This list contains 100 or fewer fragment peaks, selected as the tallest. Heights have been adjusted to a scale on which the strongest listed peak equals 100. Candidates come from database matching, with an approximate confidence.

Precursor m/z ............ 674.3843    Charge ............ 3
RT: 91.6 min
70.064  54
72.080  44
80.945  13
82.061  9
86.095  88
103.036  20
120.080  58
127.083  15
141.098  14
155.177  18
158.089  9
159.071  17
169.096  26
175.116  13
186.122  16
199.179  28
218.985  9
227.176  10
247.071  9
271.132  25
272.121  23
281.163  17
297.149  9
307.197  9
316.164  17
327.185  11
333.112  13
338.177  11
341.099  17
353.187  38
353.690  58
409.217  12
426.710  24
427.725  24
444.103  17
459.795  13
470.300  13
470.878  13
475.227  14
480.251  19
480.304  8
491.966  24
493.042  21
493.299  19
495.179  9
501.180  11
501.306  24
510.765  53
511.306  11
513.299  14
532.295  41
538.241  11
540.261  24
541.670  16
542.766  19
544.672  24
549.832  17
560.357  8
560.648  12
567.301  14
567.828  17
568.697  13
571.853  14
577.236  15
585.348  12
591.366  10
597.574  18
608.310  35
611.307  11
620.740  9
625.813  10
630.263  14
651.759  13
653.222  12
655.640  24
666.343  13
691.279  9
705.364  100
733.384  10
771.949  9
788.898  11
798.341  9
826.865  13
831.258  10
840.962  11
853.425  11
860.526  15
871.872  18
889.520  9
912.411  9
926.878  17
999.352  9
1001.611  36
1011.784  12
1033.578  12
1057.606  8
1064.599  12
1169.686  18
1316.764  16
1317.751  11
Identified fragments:
- 175.116: y1 +R
- 338.177: y2 +Y
- 409.217: y3 +A
- 480.251: y4 +A
- 608.310: y6 +GA
- 705.364: y7 +P
- 353.187: y7^2
- 426.710: y8^2 +F
- 510.765: y10^2 +PA
- 567.301: y11^2 +L
- 840.962: y16^2
- 227.176: b2 +II
- 591.366: b5 +NIH
- 1001.611: b9
- 501.306: b9^2
- 549.832: b10^2 +P
- 1169.686: b11 +A
- 585.348: b11^2
- 1316.764: b12 +F
- 158.089: y1-NH3
- 199.179: a2
- 316.164: internal PAF
- 70.064: imm(P)
- 86.095: imm(L/I)
- 120.080: imm(F)
Interpretation: IINIHPSLLPAFPGAAAYR
Match probability: 99%
Not ruled out: none close
Theoretical neutral mass: 2020.1258 Da | Precursor mass error: +2.6 ppm | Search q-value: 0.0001 | Protein: Formyltetrahydrofolate deformylase (purU, I3R6S7) | Species: Haloferax mediterranei | Precursor neutral mass: 2020.131 Da | Order taken from the database: I4-H5, P6-L8, G14-A15

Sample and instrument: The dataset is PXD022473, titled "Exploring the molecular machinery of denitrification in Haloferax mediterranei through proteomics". In terms of species, the sample is from Haloferax mediterranei ATCC 33500. Membrane pellet solubilised with Triton X-100, enriched by DEAE-Sepharose then Q-Sepharose; TCA precipitation, reduction, alkylation, trypsin in-solution digestion, C18 desalting; Agilent 1290 LC with AdvanceBio peptide mapping column, 6550 QTOF, positive ESI, Auto MS/MS top 20. The sample: strain: R-4 (ATCC 33500); material: membrane fraction (detergent micelles); genotype: wild type; treatment: anaerobic with 50 mM nitrate (denitrifying); time: 6 days anaerobic incubation; medium: 20% salt water with 0.5% yeast extract; extract: Triton X-100 solubilised membrane proteins; method: reversed-phase peptide LC, positive ESI QTOF, Auto MS/MS. The proteins had been digested by trypsin. For these spectra the fragmentation method was CID.